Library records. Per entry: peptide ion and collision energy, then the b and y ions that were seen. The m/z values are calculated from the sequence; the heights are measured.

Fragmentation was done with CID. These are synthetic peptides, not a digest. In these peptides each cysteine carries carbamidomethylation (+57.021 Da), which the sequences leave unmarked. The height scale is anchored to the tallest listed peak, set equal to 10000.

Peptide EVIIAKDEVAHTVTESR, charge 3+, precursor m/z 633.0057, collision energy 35
196.100  24 (y3++)
229.118  1720 (b2)
262.151  6147 (y2)
296.158  638 (y5++)
327.713  13 (b6++)
342.202  1682 (b3)
385.226  117 (b7++)
391.194  530 (y3)
415.212  2053 (y7++)
450.730  1075 (y8++)
455.286  753 (b4)
492.241  3191 (y4)
500.265  1523 (y9++)
526.324  748 (b5)
564.786  2468 (y10++)
591.310  3999 (y5)
603.330  2913 (b11++)
622.299  4072 (y11++)
653.854  1926 (b12++)
686.347  5127 (y12++)
692.357  7197 (y6)
703.388  565 (b13++)
721.865  9727 (y13++)
753.912  361 (b14++)
769.445  2976 (b7)
778.407  10000 (y14++)
818.433  4802 (b15++)
829.416  1605 (y7)
834.949  7104 (y15++)
861.949  211 (b16++)
884.484  465 (y16++)
898.488  945 (b8)
900.453  770 (y8)
997.556  373 (b9)
999.522  68 (y9)
1068.594  1654 (b10)
1128.564  111 (y10)
1205.652  67 (b11)
1243.591  166 (y11)

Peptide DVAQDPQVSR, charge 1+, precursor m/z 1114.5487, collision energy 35
361.219  37 (y3)
414.198  12 (b4)
489.278  26 (y4)
529.225  40 (b5)
586.331  10000 (y5)
626.278  5 (b6)
701.358  45 (y6)
754.337  37 (b7)
829.416  36 (y7)
853.405  173 (b8)
900.453  52 (y8)
940.437  51 (b9)
999.522  2021 (y9)

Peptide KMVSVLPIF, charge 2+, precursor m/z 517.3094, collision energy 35
166.086  1376 (y1)
260.143  2 (b2)
273.159  26 (b5++)
279.170  72 (y2)
359.211  74 (b3)
376.223  910 (y3)
378.228  322 (b7++)
434.770  10000 (b8++)
446.243  44 (b4)
489.307  904 (y4)
545.312  700 (b5)
588.376  36 (y5)
658.396  1138 (b6)
675.408  184 (y6)
755.448  130 (b7)
774.476  30 (y7)
868.532  3992 (b8)
905.516  19 (y8)

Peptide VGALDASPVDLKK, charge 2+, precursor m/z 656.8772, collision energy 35
228.134  2289 (b3)
275.208  1083 (y2)
341.218  2035 (b4)
388.292  3247 (y3)
429.258  1215 (y8++)
456.245  4075 (b5)
486.772  1464 (y9++)
503.319  1639 (y4)
527.282  3191 (b6)
543.314  7241 (y10++)
578.832  4421 (y11++)
602.387  1752 (y5)
607.343  3672 (y12++)
614.314  4119 (b7)
699.440  6455 (y6)
711.367  415 (b8)
786.472  9326 (y7)
810.436  909 (b9)
857.509  10000 (y8)
925.463  3762 (b10)
972.536  8931 (y9)
1038.547  878 (b11)
1085.620  1721 (y10)
1156.657  503 (y11)
1166.642  2444 (b12)

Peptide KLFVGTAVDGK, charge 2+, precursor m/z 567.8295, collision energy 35
204.134  3608 (y2)
242.186  1041 (b2)
245.137  32 (y5++)
273.176  44 (b5++)
319.161  2048 (y3)
323.700  28 (b6++)
324.172  17 (y7++)
359.218  28 (b7++)
389.255  903 (b3)
418.230  518 (y4)
447.240  65 (y9++)
466.266  50 (b9++)
488.323  2393 (b4)
489.267  1221 (y5)
494.777  146 (b10++)
503.782  183 (y10++)
545.345  1058 (b5)
590.314  784 (y6)
646.392  348 (b6)
647.336  6914 (y7)
717.429  569 (b7)
746.404  4260 (y8)
816.498  1885 (b8)
893.473  10000 (y9)
931.525  7119 (b9)
988.546  906 (b10)
1006.557  6108 (y10)

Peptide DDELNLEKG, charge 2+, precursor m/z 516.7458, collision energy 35
204.134  4526 (y2)
231.061  4131 (b2)
280.656  33 (y5++)
333.177  3962 (y3)
360.104  5444 (b3)
401.719  570 (y7++)
446.261  4709 (y4)
459.232  1085 (y8++)
473.188  5571 (b4)
479.230  5791 (b8++)
560.304  9688 (y5)
587.231  4026 (b5)
673.388  6777 (y6)
700.315  3921 (b6)
802.430  6704 (y7)
829.357  10000 (b7)
917.457  48 (y8)
957.452  24 (b8)

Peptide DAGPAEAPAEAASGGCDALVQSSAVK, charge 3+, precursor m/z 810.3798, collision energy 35
244.093  277 (b3)
246.145  778 (y5++)
246.181  778 (y2)
310.174  428 (y6++)
317.218  1336 (y3)
404.250  1902 (y4)
412.183  558 (b5)
416.250  380 (y8++)
451.769  1140 (y9++)
491.282  3184 (y5)
509.282  639 (y10++)
541.225  3624 (b6)
589.298  1189 (y11++)
612.262  3612 (b7)
617.808  1372 (y12++)
619.341  6507 (y6)
646.319  1138 (y13++)
689.835  1996 (y14++)
709.315  855 (b8)
718.409  10000 (y7)
760.872  1002 (y16++)
780.352  1892 (b9)
831.493  3441 (y8)
860.912  166 (y18++)
902.531  1953 (y9)
909.395  3634 (b10)
909.439  3634 (y19++)
980.432  1472 (b11)
1009.478  1155 (y21++)
1017.557  1055 (y10)
1044.997  856 (y22++)
1051.469  2878 (b12)
1093.523  1131 (y23++)
1122.034  148 (y24++)
1138.501  1961 (b13)
1157.553  300 (y25++)
1177.588  1142 (y11)
1195.523  439 (b14)
1234.610  488 (y12)
1252.544  440 (b15)
1291.631  658 (y13)
1378.663  239 (y14)
1412.575  48 (b16)
1449.700  44 (y15)
1520.737  75 (y16)
1527.602  44 (b17)
1598.639  211 (b18)
1711.723  298 (b19)
1810.791  588 (b20)
1938.850  70 (b21)

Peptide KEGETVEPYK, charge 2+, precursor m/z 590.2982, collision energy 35
258.145  442 (b2)
310.176  865 (y2)
315.166  70 (b3)
322.666  3 (b6++)
387.187  163 (b7++)
407.229  8003 (y3)
433.219  4 (y7++)
435.714  172 (b8++)
444.209  573 (b4)
461.729  116 (y8++)
517.245  128 (b9++)
526.251  54 (y9++)
536.271  1220 (y4)
545.257  256 (b5)
635.340  649 (y5)
644.325  1062 (b6)
736.388  2693 (y6)
773.368  7007 (b7)
865.430  517 (y7)
870.420  400 (b8)
922.452  7632 (y8)
1033.484  3796 (b9)
1051.494  10000 (y9)

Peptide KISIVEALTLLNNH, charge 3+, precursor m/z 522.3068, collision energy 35
156.077  159 (y1)
165.113  2 (b3++)
242.186  193 (b2)
249.127  76 (y4++)
270.120  216 (y2)
271.189  19 (b5++)
305.669  575 (y5++)
329.218  65 (b3)
335.710  106 (b6++)
356.193  1376 (y6++)
371.229  607 (b7++)
384.163  4695 (y3)
412.735  653 (y7++)
427.771  1727 (b8++)
442.302  466 (b4)
448.253  140 (y8++)
478.295  1810 (b9++)
497.247  10000 (y4)
512.775  307 (y9++)
534.837  1851 (b10++)
541.371  761 (b5)
562.309  52 (y10++)
591.379  2798 (b11++)
610.331  2576 (y5)
648.400  510 (b12++)
670.413  661 (b6)
705.422  83 (b13++)
711.378  3086 (y6)
741.451  1569 (b7)
824.462  202 (y7)
854.535  950 (b8)
895.500  29 (y8)
955.582  745 (b9)
1024.542  7 (y9)
1068.666  311 (b10)
1181.750  2 (b11)